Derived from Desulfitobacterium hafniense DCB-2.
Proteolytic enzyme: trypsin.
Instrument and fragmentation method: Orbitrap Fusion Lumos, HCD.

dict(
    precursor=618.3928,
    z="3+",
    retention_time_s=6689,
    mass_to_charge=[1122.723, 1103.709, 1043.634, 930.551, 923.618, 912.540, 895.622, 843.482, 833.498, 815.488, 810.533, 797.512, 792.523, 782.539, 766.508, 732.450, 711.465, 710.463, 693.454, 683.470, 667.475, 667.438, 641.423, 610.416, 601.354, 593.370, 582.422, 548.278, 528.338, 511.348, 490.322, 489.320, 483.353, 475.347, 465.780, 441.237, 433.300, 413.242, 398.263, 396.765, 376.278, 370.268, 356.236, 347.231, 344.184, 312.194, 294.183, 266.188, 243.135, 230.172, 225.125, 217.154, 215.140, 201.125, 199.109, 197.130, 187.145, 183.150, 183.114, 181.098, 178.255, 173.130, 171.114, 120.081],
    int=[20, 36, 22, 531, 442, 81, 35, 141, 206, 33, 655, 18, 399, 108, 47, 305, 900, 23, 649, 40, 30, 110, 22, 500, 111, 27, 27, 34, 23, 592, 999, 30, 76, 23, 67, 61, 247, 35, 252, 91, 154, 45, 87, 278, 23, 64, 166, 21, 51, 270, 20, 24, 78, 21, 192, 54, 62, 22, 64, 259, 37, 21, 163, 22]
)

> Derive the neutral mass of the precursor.
Neutral mass: 1852.157 Da; formula: (m/z − 1.00728) × 3.

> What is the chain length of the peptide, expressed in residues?
Number of residues: 14.

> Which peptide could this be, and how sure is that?
#1 (tmt)-PAIVTVLPTLEGGK(tmt) | confident

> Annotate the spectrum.
376.278 y1, 433.300 y2, 217.154 y2(2+), 490.322 y3, 732.450 y5, 833.498 y6, 930.551 y7, 465.780 y7(2+), 1043.634 y8, 398.263 b2, 511.348 b3, 610.416 b4, 711.465 b5, 810.533 b6, 923.618 b7, 601.354 y4-H2O, 815.488 y6-H2O, 912.540 y7-H2O, 693.454 b5-H2O, 792.523 b6-H2O, 1103.709 b9-H2O, 370.268 a2, 483.353 a3, 582.422 a4, 683.470 a5, 782.539 a6, 895.622 a7, 171.114 internal PT-CO, 173.130 internal VT-CO, 181.098 internal PT-H2O, 183.114 internal VT-H2O, 187.145 internal TL-CO, 197.130 internal TL-H2O, 199.109 internal PT, 201.125 internal VT, 215.140 internal TL, 225.125 internal LE-H2O, 243.135 internal LE, 294.183 internal LPT-H2O, 312.194 internal LPT, 344.184 internal TLE, 441.237 internal PTLE, 230.172 tag ion

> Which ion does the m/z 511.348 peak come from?
For m/z 511.348, the assignment is b3: the first 3 residues (PAI), charge 1+.

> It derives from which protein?
Phosphate acyltransferase (plsX, B8FRS7), residues 122 to 135.